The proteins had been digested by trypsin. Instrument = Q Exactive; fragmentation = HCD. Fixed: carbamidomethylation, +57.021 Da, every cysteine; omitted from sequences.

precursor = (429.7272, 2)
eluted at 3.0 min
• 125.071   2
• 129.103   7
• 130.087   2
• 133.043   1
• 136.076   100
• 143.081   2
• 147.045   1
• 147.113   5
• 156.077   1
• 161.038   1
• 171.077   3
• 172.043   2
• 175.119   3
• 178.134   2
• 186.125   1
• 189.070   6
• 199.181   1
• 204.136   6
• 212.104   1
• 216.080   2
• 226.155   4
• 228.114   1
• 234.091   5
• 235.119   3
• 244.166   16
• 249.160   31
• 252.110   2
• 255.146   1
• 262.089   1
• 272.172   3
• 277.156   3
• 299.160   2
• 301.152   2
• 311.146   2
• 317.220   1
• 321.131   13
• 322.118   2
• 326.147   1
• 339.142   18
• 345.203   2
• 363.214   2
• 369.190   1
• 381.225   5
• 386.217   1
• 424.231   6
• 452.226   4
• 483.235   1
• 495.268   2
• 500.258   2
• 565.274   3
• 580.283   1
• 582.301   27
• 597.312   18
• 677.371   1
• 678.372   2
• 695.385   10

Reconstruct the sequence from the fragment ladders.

The precursor's neutral mass is 857.440 Da, given m/z 429.7272 and charge 2+.

Here is the y series, read from the C-terminus and starting from water plus a proton (19.018):
y1 147.113: +128.095 = K
y2 244.166: +97.053 = P
y3 381.225: +137.059 = H
y4 495.268: +114.043 = N
y5 582.301: +87.033 = S
y6 695.385: +113.084 = L/I
From the last y ion to the intact peptide (MH+): 163.06 = Y

The sequence assigned to this spectrum is YLSNHPK, and its computed mass is 857.440 Da. The mass differences alone cannot distinguish L from I.

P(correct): 99%
Peak labels: 147.113 -> y1 +K, 244.166 -> y2 +P, 381.225 -> y3 +H, 495.268 -> y4 +N, 582.301 -> y5 +S, 695.385 -> y6 +L, 277.156 -> b2 +YL, 129.103 -> y1-H2O, 130.087 -> y1-NH3, 226.155 -> y2-H2O, 363.214 -> y3-H2O, 565.274 -> y5-NH3, 677.371 -> y6-H2O, 249.160 -> a2, 235.119 -> int(HP), 252.110 -> int(NH), 321.131 -> int(SNH-H2O), 339.142 -> int(SNH), 452.226 -> int(LSNH), 136.076 -> imm(Y)